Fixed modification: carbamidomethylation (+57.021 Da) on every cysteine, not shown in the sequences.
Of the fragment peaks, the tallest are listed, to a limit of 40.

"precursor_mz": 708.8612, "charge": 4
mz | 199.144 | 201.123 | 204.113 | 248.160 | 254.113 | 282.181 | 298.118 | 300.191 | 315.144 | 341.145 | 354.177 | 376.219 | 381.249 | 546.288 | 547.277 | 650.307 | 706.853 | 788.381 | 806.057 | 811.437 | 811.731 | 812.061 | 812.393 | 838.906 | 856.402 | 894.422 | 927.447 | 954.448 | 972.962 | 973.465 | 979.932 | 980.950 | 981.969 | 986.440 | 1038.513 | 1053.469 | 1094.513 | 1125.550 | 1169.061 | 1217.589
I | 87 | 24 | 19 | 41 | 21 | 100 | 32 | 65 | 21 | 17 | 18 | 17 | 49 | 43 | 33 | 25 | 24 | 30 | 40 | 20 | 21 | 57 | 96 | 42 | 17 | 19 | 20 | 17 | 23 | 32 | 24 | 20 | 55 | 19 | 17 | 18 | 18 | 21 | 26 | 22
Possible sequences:
* VVTVPSSSLGTQTYICNVN(deam)HKPSNTK (low)
* VVTVPSSSLGTQTYICN(deam)VNHKPSNTK (low)
These differ only in where the modification sits.
Precursor neutral mass: 2831.416 Da
Marked peaks for the first candidate: b3-H2O = 282.181; y22+++ isotope = 812.393; b2 = 199.144; b3 = 300.191; y22+++ = 812.061; y17++ = 981.969; b4-H2O = 381.249; y5 = 546.288; y14++ = 838.906; y2 = 248.160; y17-NH3++ = 973.465; y13++ = 788.381; y21++ = 1169.061; y11++ = 650.307; y12++ = 706.853; int. VT = 201.123; y17-H2O++ = 972.962; y22++ = 1217.589; y20++ = 1125.550; y7 = 811.437; y15-NH3++ = 894.422; y18++ = 1038.513

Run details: The specimen is from Homo sapiens. Fragment ions were generated by HCD.